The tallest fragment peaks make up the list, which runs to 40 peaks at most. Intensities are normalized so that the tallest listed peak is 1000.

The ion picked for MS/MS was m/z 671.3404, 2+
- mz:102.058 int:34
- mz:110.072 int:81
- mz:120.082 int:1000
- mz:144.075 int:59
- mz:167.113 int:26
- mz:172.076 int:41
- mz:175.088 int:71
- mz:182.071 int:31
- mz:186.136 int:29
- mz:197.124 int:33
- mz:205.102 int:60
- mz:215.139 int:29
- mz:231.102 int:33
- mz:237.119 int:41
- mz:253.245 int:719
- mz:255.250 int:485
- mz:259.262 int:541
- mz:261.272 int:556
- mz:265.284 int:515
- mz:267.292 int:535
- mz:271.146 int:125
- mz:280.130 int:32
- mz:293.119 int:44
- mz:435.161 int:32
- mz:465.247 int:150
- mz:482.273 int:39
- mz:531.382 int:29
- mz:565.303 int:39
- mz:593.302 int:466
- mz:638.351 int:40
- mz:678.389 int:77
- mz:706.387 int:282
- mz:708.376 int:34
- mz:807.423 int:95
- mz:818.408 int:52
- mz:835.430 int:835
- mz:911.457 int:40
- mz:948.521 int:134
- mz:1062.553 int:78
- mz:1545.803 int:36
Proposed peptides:
#1 (+304.21)-C(+57.02)QLEINFN (confidence 0.99)
Mods: a TMTpro tag on the N-terminus and carbamidomethylation on C1
Calculated mass: 1340.6719 Da
Cleavages seen: 6 of 7
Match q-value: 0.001
Neutral mass: 1340.666 Da
Cleavage: one end was not made by the enzyme
Ion assignments:
280.130: y2
465.247: b1
593.302: b2
706.387: b3
835.430: b4
948.521: b5
1062.553: b6
818.408: b4-NH3
565.303: a2
678.389: a3
120.082: Imm-F

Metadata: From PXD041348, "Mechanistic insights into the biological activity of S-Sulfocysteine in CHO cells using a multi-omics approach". organism=Cricetulus griseus. Sample details: run type: fraction series; strain: CHO-K1 GS; material: cells; extract: tryptic peptides, high pH reversed-phase fraction; fraction: fraction 2. Enzyme used for proteolysis: trypsin. These spectra were measured on timsTOF Pro.